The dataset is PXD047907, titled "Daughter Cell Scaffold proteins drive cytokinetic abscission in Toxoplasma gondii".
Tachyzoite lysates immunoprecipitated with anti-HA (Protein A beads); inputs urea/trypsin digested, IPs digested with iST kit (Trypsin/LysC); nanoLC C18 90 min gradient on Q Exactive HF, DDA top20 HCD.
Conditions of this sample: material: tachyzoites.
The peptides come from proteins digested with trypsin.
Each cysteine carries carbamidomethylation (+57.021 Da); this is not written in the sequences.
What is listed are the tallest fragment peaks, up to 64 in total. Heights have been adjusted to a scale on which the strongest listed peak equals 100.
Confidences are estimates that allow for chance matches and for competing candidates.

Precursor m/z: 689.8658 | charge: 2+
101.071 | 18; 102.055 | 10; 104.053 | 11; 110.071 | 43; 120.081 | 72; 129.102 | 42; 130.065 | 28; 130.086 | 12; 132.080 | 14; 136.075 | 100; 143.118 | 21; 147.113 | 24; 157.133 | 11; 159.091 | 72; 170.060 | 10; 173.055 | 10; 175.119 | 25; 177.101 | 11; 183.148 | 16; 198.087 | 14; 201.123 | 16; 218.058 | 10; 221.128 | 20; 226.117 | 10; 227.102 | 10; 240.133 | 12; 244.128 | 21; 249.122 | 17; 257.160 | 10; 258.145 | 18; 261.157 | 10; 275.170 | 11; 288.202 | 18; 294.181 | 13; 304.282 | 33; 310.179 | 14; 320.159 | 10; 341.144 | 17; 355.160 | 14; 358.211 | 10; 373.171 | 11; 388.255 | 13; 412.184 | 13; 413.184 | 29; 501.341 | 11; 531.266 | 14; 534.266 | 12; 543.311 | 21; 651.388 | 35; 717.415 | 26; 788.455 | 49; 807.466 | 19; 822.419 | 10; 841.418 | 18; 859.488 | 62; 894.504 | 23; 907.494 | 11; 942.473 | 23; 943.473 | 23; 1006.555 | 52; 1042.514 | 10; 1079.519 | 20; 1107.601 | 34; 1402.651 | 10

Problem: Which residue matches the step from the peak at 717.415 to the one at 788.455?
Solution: Gap of 71.040 observed, consistent with residue mass 71.037 for alanine (A).

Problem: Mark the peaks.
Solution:
y1: 147.11
y2: 275.17
y3: 388.26
y4: 501.34
y6: 717.42
y7: 788.46
y8: 859.49
y9: 1006.56
y10: 1107.60
b2: 173.06
b4: 373.17
y1-H2O: 129.10
y1-NH3: 130.09
y2-H2O: 257.16
y2-NH3: 258.15
b4-H2O: 355.16
a3: 244.13
int(TFA): 320.16
imm Q: 101.07
imm E: 102.06
imm F: 120.08

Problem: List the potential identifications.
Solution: N[Deamidated]GVTFAASELLQK (almost certain, 98%)

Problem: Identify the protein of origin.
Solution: Peptidase family T4 protein (TGGT1_232060, S7WBQ0), residues 355 to 367.

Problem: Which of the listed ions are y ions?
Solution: y1, y2, y3, y4, y6, y7, y8, y9 and y10.